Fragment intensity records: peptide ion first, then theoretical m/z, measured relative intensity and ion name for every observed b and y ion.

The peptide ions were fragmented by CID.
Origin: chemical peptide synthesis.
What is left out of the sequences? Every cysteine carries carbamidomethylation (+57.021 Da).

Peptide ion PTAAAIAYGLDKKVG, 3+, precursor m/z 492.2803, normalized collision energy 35
175.108   4% [y2], 199.108   9% [b2], 216.152   5% [y4++], 270.145   3% [b3], 303.203   4% [y3],
330.208   4% [y6++], 341.182   3% [b4], 358.719   12% [y7++], 412.219   9% [b5], 431.298   26% [y4],
440.250   17% [y8++], 475.769   11% [y9++], 525.303   12% [b6], 532.311   12% [y10++], 546.325   7% [y5],
567.830   11% [y11++], 586.819   1% [b12++], 596.340   18% [b7], 603.348   21% [y12++], 638.867   76% [y13++],
650.867   17% [b13++], 659.409   4% [y6], 689.390   100% [y14++], 700.401   4% [b14++], 716.430   17% [y7],
759.404   1% [b8], 816.425   4% [b9], 879.493   7% [y8], 950.531   5% [y9]

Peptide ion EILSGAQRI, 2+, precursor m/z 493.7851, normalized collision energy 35
243.134   23% [b2], 244.153   3% [y4++], 288.203   29% [y2], 316.180   8% [y6++], 356.218   15% [b3],
372.722   58% [y7++], 416.262   41% [y3], 428.238   29% [b8++], 429.264   2% [y8++], 443.250   9% [b4],
487.299   17% [y4], 500.271   7% [b5], 544.320   76% [y5], 571.309   4% [b6], 631.352   100% [y6],
699.367   4% [b7], 744.436   48% [y7], 855.468   3% [b8]

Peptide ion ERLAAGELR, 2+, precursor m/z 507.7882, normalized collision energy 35
175.119   20% [y1], 271.158   8% [b5++], 286.151   8% [b2], 288.203   92% [y2], 364.190   4% [b7++],
443.267   88% [y8++], 474.267   8% [y4], 545.304   8% [y5], 598.331   16% [b6], 616.341   12% [y6],
727.373   100% [b7], 729.425   24% [y7], 840.457   16% [b8]

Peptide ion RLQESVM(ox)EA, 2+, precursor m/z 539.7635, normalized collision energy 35
219.098   13% [y2], 270.192   3% [b2], 357.201   2% [b6++], 366.133   38% [y3], 398.251   10% [b3],
430.718   24% [b7++], 465.201   6% [y4], 495.240   100% [b8++], 527.294   14% [b4], 552.233   5% [y5],
614.326   7% [b5], 681.276   7% [y6], 713.394   54% [b6], 809.335   2% [y7], 860.429   53% [b7],
989.472   1% [b8]

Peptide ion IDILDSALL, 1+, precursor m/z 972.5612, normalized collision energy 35
342.202   3% [b3], 455.286   2% [b4], 518.282   1% [y5], 570.313   6% [b5], 631.366   3% [y6],
657.345   3% [b6], 728.383   77% [b7], 744.450   2% [y7], 841.467   100% [b8], 859.477   1% [y8]

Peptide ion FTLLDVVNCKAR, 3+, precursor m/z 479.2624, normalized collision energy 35
249.123   10% [b2], 324.666   2% [y5++], 362.207   1% [b3], 374.251   3% [y3], 423.734   10% [y7++],
537.790   29% [y9++], 594.332   100% [y10++], 644.856   15% [y11++], 648.325   2% [y5]

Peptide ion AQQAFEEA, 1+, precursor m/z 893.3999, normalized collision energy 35
328.162   4% [b3], 348.140   4% [y3], 399.199   9% [b4], 495.209   2% [y4], 546.267   25% [b5],
566.246   2% [y5], 675.310   51% [b6], 694.304   22% [y6], 804.352   100% [b7]